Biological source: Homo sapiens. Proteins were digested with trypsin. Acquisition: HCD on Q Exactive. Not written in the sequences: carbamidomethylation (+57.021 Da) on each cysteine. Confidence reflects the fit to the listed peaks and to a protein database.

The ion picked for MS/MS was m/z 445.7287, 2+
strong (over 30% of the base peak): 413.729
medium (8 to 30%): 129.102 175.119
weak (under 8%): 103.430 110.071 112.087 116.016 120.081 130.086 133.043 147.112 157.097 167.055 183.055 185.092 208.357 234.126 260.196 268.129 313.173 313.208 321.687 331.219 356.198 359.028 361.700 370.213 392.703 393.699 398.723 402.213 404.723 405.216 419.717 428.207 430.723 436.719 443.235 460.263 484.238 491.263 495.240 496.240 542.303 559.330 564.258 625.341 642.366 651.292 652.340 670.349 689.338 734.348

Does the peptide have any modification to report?
Affirmative: oxidation on M3.

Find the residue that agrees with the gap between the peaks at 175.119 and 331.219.
The match is arginine (R): gap 156.100, residue mass 156.101.

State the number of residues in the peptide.
It contains 7 residues.

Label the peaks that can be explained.
m/z 112.087: imm(R-NH3)
m/z 157.097: a2
m/z 175.119: y1
m/z 185.092: b2
m/z 268.129: b3-CH4SO
m/z 313.208: y2-H2O
m/z 331.219: y2
m/z 370.213: y6-CH4SO^2
m/z 393.699: y6-NH3^2
m/z 402.213: y6^2
m/z 413.729: parent-CH4SO^2
m/z 436.719: parent-H2O^2
m/z 443.235: y3-NH3
m/z 460.263: y3
m/z 496.240: b5-CH4SO
m/z 542.303: y4-NH3
m/z 559.330: y4
m/z 642.366: y5-CH4SO
m/z 652.340: b6-CH4SO
m/z 689.338: y5-NH3

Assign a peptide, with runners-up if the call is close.
#1 SPM(ox)VERR 0.99